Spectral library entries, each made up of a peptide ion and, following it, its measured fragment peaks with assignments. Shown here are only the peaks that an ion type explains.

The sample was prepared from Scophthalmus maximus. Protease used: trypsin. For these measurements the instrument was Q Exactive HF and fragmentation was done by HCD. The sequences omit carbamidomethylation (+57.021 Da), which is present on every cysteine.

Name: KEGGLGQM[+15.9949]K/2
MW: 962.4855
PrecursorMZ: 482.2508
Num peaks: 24
129.102 999 y_1-H2O
130.086 47 y_1-NH3
147.113 157 y_1
230.151 44 a_2
240.134 185 b_2-H2O
241.117 35 b_2-NH3
258.146 79 b_2
294.150 65 y_2
415.230 32 y_4-CH4SO
450.250 786 precursor-CH4SO++
473.241 86 precursor-H2O++
473.739 274 precursor-NH3++
479.231 89 y_4
542.294 31 b_6
642.357 326 a_7
649.327 35 y_6
653.323 37 b_7-NH3
670.345 52 b_7
706.355 367 y_7
753.395 111 b_8-CH4SO
771.399 306 y_8-CH4SO
817.392 114 b_8
818.380 31 y_8-NH3
835.397 332 y_8
Confidence in the match: 99%

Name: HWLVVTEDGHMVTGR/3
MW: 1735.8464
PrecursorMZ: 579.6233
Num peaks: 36
110.071 999 H immonium
159.091 85 W immonium
175.119 137 y_1
185.164 98 LV-CO internal
195.088 61 GH internal
213.159 131 LV internal
272.176 96 WL-CO internal
296.150 290 a_2
300.169 115 WL internal
324.145 391 b_2
333.187 102 y_3
350.682 98 y_6++
379.194 101 y_7++
399.239 60 WLV internal
419.219 40 b_3-H2O
432.257 182 y_4
437.227 71 b_3
536.299 95 b_4
551.751 142 y_10++
563.294 364 y_5
573.625 78 precursor-H2O+++
587.783 74 b_10++
601.284 176 y_11++
635.364 47 b_5
650.820 122 y_12++
700.355 53 y_6
707.360 170 y_13++
736.406 43 b_6
757.375 126 y_7
800.398 81 y_14++
872.407 125 y_8
1001.447 104 y_9
1037.503 49 b_9
1102.497 198 y_10
1201.565 131 y_11
1300.636 55 y_12
Confidence in the match: 99%

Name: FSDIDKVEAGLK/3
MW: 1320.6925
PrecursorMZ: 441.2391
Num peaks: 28
120.081 999 F immonium
129.102 182 y_1-H2O
130.086 67 y_1-NH3
147.113 127 y_1
175.071 12 SD-CO internal
203.066 33 SD internal
207.113 159 a_2
235.108 42 b_2
244.129 46 DK internal
260.198 16 y_2
317.219 24 y_3
350.131 15 b_3
372.735 35 y_7++
388.255 64 y_4
430.249 62 y_8++
431.176 15 SDID internal
477.783 16 y_9-H2O++
486.789 88 y_9++
499.286 13 y_5-H2O
517.299 62 y_5
535.787 13 y_10-NH3++
544.304 143 y_10++
578.815 31 y_11-H2O++
587.819 304 y_11++
616.368 111 y_6
744.466 71 y_7
859.488 138 y_8
972.573 17 y_9
Confidence in the match: 99%

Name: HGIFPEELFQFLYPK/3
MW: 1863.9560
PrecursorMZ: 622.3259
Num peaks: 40
110.071 75 H immonium
120.081 999 F immonium
129.102 84 y_1-H2O
130.086 58 y_1-NH3
136.076 229 Y immonium
147.113 118 y_1
195.088 44 b_2
226.157 60 y_2-H2O
227.104 40 PE internal
233.166 84 IF-CO internal
244.166 536 y_2
261.161 43 IF internal
276.134 159 FQ internal
276.651 42 b_5++
308.173 107 b_3
341.175 49 b_6++
356.146 70 PEE internal
389.218 135 y_3-H2O
405.693 56 b_7++
407.229 313 y_3
423.204 49 FQF internal
455.239 417 b_4
535.773 69 b_9++
536.283 55 LFQF internal
552.284 48 QFLY internal
667.382 222 y_5
673.332 51 b_11++
681.334 236 b_6
778.418 92 y_6-NH3
782.379 43 a_7
795.443 261 y_6
810.378 576 b_7
895.468 59 a_8
923.461 414 b_8
942.509 237 y_7
1055.592 65 y_8
1184.645 36 y_9
1198.576 77 b_10
1345.653 40 b_11
1346.659 42 b_11 M+1
Confidence in the match: 99%

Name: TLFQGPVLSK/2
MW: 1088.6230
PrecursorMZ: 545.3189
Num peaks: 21
120.081 350 F immonium
129.102 48 y_1-H2O
130.086 18 y_1-NH3
147.112 41 y_1
187.144 999 a_2
215.139 410 b_2
234.144 81 y_2
254.151 31 GPV internal
276.134 126 FQ internal
347.228 65 y_3
362.208 40 b_3
367.236 18 GPVL internal
438.253 66 y_8++
529.280 25 b_5-H2O
543.347 72 y_5
600.372 480 y_6
710.415 41 y_7-H2O
711.404 199 y_7-NH3
728.429 190 y_7
875.499 707 y_8
926.494 717 b_9-NH3
Confidence in the match: 99%